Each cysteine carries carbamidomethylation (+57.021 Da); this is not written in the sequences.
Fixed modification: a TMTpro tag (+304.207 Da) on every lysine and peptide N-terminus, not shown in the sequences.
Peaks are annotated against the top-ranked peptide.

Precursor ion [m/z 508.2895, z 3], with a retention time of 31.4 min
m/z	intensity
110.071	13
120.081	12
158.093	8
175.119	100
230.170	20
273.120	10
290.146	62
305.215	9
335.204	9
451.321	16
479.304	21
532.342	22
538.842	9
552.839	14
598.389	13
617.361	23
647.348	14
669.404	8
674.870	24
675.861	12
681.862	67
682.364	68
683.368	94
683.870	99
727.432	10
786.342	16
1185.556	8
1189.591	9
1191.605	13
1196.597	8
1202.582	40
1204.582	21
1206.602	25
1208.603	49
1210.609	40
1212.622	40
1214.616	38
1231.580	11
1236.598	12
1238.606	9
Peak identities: {"y_1": 175.119, "y_2": 290.146, "y_6": 786.342, "b_3++": 479.304, "b_4++": 552.839, "b_5++": 617.361, "b_6++": 674.870, "y_1-NH3": 158.093, "y_2-NH3": 273.120, "imm(F)": 120.081, "intact tag": 305.215}
Candidates:
1. KGYFEDR (99%)
Modified residues: only the fixed ones | Elemental formula: C57[13C]14H109N13[15N]4O19 | Mass error: +2.0 ppm | Explained intensity: 27% | Bonds covered: 5 of 6 | Order taken from the database: G2-Y3

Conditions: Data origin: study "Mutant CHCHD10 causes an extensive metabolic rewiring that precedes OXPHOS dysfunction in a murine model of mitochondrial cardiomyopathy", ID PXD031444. This one is from Mus musculus. Experimental condition: material: heart. The digesting enzyme was trypsin. MS/MS on Orbitrap Fusion Lumos, fragmentation by HCD.